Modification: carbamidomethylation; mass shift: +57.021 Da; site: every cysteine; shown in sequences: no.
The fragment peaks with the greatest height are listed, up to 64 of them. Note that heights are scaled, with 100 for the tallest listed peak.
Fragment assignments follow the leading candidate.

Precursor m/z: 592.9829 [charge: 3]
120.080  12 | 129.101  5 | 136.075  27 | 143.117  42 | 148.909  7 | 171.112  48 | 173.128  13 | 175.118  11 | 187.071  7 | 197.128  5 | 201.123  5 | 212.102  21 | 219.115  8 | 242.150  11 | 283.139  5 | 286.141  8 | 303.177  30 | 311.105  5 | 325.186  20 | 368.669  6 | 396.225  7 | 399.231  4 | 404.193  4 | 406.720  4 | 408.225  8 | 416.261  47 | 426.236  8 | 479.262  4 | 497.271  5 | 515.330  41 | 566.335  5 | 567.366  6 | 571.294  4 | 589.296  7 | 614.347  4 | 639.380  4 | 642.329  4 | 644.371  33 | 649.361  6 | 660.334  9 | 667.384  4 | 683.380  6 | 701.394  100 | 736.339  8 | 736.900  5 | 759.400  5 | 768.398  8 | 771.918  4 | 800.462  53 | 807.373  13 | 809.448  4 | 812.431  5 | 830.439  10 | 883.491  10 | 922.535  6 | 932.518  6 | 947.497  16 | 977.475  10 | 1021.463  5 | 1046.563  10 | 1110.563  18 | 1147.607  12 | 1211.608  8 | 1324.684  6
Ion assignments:
m/z 175.118: y1 +R
m/z 303.177: y3 +GA
m/z 416.261: y4 +I
m/z 515.330: y5 +V
m/z 644.371: y6 +E
m/z 701.394: y7 +G
m/z 800.462: y8 +V
m/z 947.497: y9 +M(+15.99)
m/z 1110.563: y10 +Y
m/z 1211.608: y11 +T
m/z 1324.684: y12 +L
m/z 768.398: y14²⁺ +PN
m/z 171.112: b2 +AV
m/z 242.150: b3 +A
m/z 566.335: b6 +PNL
m/z 830.439: b8 +TY
m/z 977.475: b9 +M(+15.99)
m/z 399.231: y4-NH3
m/z 683.380: y7-H2O
m/z 1046.563: y10-CH4SO
m/z 1147.607: y11-CH4SO
m/z 649.361: b7-H2O
m/z 812.431: b8-H2O
m/z 143.117: a2
m/z 187.071: internal GE
m/z 212.102: internal PN
m/z 283.139: internal APN
m/z 286.141: internal VGE
m/z 311.105: internal YM(+15.99)
m/z 325.186: internal PNL
m/z 396.225: internal APNL
m/z 426.236: internal PNLT
m/z 589.296: internal PNLTY
m/z 136.075: imm(Y)
Likeliest peptide: AVAPNLTYM(+15.99)VGEVIGAR (99%)
Modified residues: oxidation on M9; Molecular formula: C78H129N21O24S; Precursor error: +1.6 ppm; Observed mass: 1775.927 Da

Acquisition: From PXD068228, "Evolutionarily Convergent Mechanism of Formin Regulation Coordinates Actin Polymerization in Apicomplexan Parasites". The material is from Toxoplasma gondii ME49. Experimental condition: strain: ME49; extract: in-gel tryptic digest. Digested with trypsin. These spectra were measured on Orbitrap Eclipse.